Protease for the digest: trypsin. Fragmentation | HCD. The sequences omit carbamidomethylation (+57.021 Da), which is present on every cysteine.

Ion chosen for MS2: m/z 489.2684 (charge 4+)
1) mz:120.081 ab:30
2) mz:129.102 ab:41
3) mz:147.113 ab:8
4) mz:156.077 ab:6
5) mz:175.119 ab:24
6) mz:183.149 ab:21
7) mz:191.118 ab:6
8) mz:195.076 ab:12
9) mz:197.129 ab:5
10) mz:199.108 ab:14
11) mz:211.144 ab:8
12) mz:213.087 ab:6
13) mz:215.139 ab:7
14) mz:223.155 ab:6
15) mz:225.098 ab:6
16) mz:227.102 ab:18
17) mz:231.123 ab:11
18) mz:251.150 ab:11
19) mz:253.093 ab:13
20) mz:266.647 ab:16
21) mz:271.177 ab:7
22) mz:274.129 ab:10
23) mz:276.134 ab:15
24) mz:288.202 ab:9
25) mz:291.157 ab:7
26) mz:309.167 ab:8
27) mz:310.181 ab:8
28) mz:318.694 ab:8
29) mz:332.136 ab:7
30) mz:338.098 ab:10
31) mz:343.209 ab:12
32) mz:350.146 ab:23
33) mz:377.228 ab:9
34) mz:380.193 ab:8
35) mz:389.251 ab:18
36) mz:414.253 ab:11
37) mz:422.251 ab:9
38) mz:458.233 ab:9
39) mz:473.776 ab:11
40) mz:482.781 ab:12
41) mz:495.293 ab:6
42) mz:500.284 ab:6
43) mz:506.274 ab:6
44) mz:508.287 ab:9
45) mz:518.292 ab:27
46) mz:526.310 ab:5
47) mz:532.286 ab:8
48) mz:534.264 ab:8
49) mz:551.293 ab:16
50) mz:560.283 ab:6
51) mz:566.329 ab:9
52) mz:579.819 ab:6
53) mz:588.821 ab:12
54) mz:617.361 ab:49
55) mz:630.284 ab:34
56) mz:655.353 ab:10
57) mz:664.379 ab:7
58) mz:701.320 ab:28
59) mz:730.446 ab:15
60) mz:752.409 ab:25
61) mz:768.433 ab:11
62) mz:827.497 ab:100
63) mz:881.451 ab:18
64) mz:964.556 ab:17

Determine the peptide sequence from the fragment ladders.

Taking the precursor at m/z 489.2684 with its charge of 4+, we get a neutral mass of 1953.044 Da.

y-ion ladder, read starting at the C-terminus, from H2O plus a proton (19.018):
y1 175.119: +156.101 = R
y2 288.202: +113.083 = L/I
y3 389.251: +101.049 = T
y4 518.292: +129.041 = E
y5 617.361: +99.069 = V
y6 730.446: +113.085 = L/I
y7 827.497: +97.051 = P
y8 964.556: +137.059 = H
Subtracting the last y ion from MH+: 989.50 = a stretch that the mass alone does not identify

b series, N-terminal end first, starting from the mass of a proton (1.007):
b 309.167: +308.160 = a stretch that the mass alone does not identify
b 422.251: +113.084 = L/I
b 551.293: +129.042 = E
b 664.379: +113.086 = L/I

Joining the ladders at b 664.379 and y 964.556: 326.12 = tentatively Y + Y

That gives <gap 308.160>LEL<gap 326.12>HPLVETLR; these steps do not settle the rest. L is written for L/I.

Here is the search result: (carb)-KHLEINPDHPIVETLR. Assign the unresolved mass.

308.160 Da is (carb)-KH, whose residues add up to 308.160.
326.12 Da is NPD, whose residues add up to 326.123.
The whole peptide comes to 1953.043 Da, against 1953.044 measured.

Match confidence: 99%
Explained peaks:
y7: 827.497
y5: 617.361
y4: 518.292
y1: 175.119
internal PDH: 350.146
internal PI-CO: 183.149
y3: 389.251
y8: 964.556
b4: 551.293
y6: 730.446
internal DH: 253.093
y8++: 482.781
y10++: 588.821
internal HL: 251.150
y8-H2O++: 473.776
y7++: 414.253
y2: 288.202
b3: 422.251
internal HLE: 380.193
internal PI: 211.144
b4-NH3: 534.264
b2: 309.167
b2-H2O: 291.157
b5: 664.379
y2-NH3: 271.177
internal TL: 215.139
y4-H2O: 500.284
internal PDHPI: 560.283
y10-H2O++: 579.819
internal HL-CO: 223.155
internal PD: 213.087
internal DH-CO: 225.098
internal TL-H2O: 197.129